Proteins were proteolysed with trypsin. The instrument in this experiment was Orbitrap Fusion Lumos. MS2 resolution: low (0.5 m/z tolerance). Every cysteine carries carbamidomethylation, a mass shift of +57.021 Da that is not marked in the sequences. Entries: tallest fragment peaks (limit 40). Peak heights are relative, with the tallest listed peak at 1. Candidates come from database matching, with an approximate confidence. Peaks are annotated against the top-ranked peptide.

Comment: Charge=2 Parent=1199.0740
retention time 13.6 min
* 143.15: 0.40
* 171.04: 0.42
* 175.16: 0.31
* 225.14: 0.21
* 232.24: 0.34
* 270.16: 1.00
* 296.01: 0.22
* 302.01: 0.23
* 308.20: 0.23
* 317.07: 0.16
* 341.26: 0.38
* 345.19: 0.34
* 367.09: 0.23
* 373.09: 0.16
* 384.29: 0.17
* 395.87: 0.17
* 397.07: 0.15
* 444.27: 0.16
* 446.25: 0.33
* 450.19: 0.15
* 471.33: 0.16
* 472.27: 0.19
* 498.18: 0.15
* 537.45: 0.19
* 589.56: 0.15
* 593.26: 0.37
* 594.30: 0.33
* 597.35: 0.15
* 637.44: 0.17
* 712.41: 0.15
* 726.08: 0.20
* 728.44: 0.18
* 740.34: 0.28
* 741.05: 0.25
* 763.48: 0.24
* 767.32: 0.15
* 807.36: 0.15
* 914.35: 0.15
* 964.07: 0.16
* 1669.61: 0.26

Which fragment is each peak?
143.15 (a2), 171.04 (b2), 175.16 (y1), 232.24 (y2), 270.16 (b3), 341.26 (b4), 345.19 (y3), 444.27 (a5), 446.25 (y4), 472.27 (b5), 593.26 (y5), 637.44 (y11++), 728.44 (b8), 740.34 (y6), 763.48 (y13++), 767.32 (b9-H2O), 807.36 (y14++), 1669.61 (y15)

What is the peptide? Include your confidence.
1. GLVAMANAGSHDNGSQFFFTLGR | 0.99